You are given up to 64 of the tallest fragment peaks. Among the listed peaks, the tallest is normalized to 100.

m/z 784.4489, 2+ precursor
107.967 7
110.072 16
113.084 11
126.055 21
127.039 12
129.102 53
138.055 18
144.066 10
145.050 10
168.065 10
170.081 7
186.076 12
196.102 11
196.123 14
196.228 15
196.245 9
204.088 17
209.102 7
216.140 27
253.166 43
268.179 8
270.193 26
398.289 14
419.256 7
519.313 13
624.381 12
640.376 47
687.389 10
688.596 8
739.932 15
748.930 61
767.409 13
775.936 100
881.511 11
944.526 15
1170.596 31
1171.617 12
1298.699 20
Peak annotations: 253.17 = b2-NH3; 270.19 = b2; 398.29 = b3; 519.31 = b8(2+); 624.38 = b5; 640.38 = b10(2+); 687.39 = y6; 739.93 = b12(2+); 775.94 = precursor-NH3(2+); 881.51 = b7; 944.53 = y8; 1170.60 = y10; 1298.70 = y11
Best hit: LRKPEKERIEAQA
Posterior probability: 99%
Mods: none | Share of listed intensity explained: 48% | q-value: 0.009 | Precursor neutral mass: 1566.883 Da

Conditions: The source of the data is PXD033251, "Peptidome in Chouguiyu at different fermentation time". Taxon: Siniperca chuatsi. Sample conditions: material: fermented fish (Chouguiyu); treatment: spontaneous fermentation; time: 8 days fermentation; extract: peptide extract (0.01 M HCl, ethanol deproteinised). No protease step here; the peptides were measured undigested. Spectra were acquired by HCD fragmentation; the instrument was Q Exactive HF.